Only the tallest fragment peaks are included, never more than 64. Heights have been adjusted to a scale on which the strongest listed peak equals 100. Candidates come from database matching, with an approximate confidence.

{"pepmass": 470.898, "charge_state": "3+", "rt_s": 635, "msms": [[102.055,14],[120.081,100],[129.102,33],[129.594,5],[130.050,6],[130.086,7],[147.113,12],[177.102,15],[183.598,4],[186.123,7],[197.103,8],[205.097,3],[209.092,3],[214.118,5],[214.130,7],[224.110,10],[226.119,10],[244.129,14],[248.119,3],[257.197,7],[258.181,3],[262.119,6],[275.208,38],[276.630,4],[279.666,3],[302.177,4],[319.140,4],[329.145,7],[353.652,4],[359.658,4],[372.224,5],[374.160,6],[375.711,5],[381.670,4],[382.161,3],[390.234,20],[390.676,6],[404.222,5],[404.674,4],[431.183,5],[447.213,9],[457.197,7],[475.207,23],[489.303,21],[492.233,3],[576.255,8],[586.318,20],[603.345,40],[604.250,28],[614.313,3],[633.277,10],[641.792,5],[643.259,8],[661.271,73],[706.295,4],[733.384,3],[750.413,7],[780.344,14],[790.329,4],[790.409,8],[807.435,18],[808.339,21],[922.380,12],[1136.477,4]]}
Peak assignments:
147.113  y1
275.208  y2
390.234  y3
489.303  y4
603.345  y5
302.177  y5^2+
750.413  y6
375.711  y6^2+
807.435  y7
404.222  y7^2+
214.130  b2
374.160  b3
475.207  b4
604.250  b5
661.271  b6
808.339  b7
404.674  b7^2+
922.380  b8
1136.477  b10
129.102  y1-H2O
130.086  y1-NH3
257.197  y2-H2O
258.181  y2-NH3
129.594  y2-NH3^2+
372.224  y3-H2O
586.318  y5-NH3
733.384  y6-NH3
790.409  y7-NH3
197.103  b2-NH3
457.197  b4-H2O
643.259  b6-H2O
790.329  b7-H2O
447.213  a4
576.255  a5
633.277  a6
780.344  a7
177.102  int GF-CO
186.123  int NV-CO
205.097  int GF
214.118  int NV
244.129  int DK
262.119  int FN
319.140  int GFN
329.145  int NVD
102.055  imm E
120.081  imm F
Leading candidate: GRC(+57.02)TEGFNVDKK (99%)
Modifications: carbamidomethylation on C3 | Calculated mass: 1409.6721 Da | Source protein: Vitronectin (VTN, P04004) | Location: 26-37 | Measured neutral mass: 1409.672 Da

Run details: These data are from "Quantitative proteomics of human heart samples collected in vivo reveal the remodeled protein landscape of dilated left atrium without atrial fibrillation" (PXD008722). This sample is of Homo sapiens origin. Recorded for this sample: material: right atrium biopsy; clinical group: mitral valve regurgitation; fraction: 6. Digestion enzyme: trypsin. Recorded with HCD fragmentation (instrument: Q Exactive).